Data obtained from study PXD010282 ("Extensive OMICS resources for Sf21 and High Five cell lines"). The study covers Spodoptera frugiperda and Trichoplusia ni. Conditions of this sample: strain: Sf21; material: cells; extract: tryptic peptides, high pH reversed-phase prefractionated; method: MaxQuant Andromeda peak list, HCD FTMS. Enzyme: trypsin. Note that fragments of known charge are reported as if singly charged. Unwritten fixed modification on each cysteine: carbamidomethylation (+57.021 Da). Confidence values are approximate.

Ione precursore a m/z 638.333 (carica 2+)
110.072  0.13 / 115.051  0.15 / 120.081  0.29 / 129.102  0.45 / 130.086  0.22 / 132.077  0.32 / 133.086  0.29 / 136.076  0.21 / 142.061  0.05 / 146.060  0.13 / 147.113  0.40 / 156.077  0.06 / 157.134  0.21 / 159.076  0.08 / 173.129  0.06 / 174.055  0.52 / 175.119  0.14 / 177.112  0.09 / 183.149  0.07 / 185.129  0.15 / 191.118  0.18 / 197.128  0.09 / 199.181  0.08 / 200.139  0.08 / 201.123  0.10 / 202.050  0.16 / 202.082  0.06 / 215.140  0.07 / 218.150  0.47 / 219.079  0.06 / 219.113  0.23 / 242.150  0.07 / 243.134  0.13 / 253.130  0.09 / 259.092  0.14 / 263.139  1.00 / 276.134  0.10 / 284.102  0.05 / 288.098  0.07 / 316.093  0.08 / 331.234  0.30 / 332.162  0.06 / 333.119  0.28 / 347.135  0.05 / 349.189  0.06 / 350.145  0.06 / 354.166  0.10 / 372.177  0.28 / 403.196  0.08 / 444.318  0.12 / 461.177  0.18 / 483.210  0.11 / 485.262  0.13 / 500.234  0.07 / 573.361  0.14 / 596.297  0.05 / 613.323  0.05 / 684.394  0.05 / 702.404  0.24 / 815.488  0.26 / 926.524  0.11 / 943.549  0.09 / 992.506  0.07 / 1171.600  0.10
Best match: NW(+31.99)QLEEIIAK
Est. probability: 90%
Chemical formula: C57H90N14O19 | Intensity explained: 40% | Cleavages seen: 8 of 9 | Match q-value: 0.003 | Measured neutral mass: 1274.651 Da
Fragment annotation: {"y1": 147.113, "y2": 218.150, "y3": 331.234, "y4": 444.318, "y5": 573.361, "y6": 702.404, "y7": 815.488, "y8": 943.549, "b2": 333.119, "b3": 461.177, "y1-H2O": 129.102, "y1-NH3": 130.086, "y2-H2O": 200.139, "y2-NH3": 201.123, "y6-H2O": 684.394, "y8-NH3": 926.524, "b2-NH3": 316.093, "internal LEE-H2O": 354.166, "internal LEE": 372.177, "internal LEEI": 485.262, "internal QLEE": 500.234}